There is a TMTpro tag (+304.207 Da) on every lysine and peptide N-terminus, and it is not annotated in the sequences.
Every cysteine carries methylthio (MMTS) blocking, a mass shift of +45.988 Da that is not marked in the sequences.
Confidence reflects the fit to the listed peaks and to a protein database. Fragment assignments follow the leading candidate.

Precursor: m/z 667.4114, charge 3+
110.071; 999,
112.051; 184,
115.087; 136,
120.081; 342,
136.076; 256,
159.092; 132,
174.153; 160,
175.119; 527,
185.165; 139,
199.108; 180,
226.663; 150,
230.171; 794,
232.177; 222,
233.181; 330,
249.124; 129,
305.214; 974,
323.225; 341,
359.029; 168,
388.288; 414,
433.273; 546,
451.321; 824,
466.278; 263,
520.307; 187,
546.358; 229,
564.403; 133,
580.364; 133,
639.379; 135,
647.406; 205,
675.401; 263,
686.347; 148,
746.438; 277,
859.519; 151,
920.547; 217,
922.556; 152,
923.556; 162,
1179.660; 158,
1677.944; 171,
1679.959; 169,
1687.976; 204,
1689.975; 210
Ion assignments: 305.214 = cleaved tag | 451.321 = y1 | 433.273 = b1 | 746.438 = b4 | 675.401 = b3 | 546.358 = b2 | 647.406 = a3 | 859.519 = b5 | 580.364 = y2
Proposed peptide: QLEALEKEK (99%)
PTMs: only the fixed ones | Monoisotopic mass: 1999.2135 Da | Precursor error: -0.6 ppm | Matched intensity: 31% | Protein match: Nuclear mitotic apparatus protein 1 (NUMA1, Q14980) | Protein positions: 605-613 | Species: Homo sapiens

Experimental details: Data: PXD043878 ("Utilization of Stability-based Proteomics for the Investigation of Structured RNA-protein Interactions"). Organism: Homo sapiens. The sample: strain: LNCaP; material: nuclear lysate. The protein sample was treated with trypsin for digestion. The spectra come from Orbitrap Exploris 480, and fragmentation was by HCD.